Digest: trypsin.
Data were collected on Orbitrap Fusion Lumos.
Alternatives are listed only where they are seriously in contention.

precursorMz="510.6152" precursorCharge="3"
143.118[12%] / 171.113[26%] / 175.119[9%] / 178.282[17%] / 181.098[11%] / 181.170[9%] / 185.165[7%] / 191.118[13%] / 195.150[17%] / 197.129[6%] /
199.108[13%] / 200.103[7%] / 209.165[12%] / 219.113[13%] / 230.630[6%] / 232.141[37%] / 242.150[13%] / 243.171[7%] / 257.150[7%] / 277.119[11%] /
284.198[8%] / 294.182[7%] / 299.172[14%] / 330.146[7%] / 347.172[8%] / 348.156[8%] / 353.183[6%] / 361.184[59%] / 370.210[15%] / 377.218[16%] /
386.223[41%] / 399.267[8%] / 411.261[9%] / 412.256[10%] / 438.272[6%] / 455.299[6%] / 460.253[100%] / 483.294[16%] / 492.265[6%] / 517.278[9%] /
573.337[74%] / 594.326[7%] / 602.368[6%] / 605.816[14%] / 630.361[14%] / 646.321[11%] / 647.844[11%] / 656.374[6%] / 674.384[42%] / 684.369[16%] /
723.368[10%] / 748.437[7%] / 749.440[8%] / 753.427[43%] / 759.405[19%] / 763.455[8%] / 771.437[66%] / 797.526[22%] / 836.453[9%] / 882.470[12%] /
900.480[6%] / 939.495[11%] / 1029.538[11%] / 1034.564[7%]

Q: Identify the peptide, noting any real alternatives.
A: LGIQAFEPTLVEGR - high, 99%

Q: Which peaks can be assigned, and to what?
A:
a2	143.118
b2	171.113
y1	175.119
y3²⁺	181.098
internal-AF-CO	191.118
internal-PT	199.108
internal-QA	200.103
internal-AF	219.113
y4²⁺	230.630
y2	232.141
internal-IQ	242.150
internal-FE	277.119
b3	284.198
internal-GIQ	299.172
internal-AFE-H2O	330.146
internal-QAF	347.172
internal-AFE	348.156
y3	361.184
internal-GIQA	370.210
y7-H2O²⁺	377.218
y7²⁺	386.223
internal-PTLV	411.261
b4	412.256
a5	455.299
y4	460.253
b5	483.294
y5	573.337
a6	602.368
b6	630.361
y6-H2O	656.374
y6	674.384
y7-H2O	753.427
b7	759.405
y7	771.437
y8-H2O	882.470
y8	900.480
b9-H2O	939.495
y9-H2O	1029.538

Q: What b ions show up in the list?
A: b2, b3, b4, b5, b6 and b7.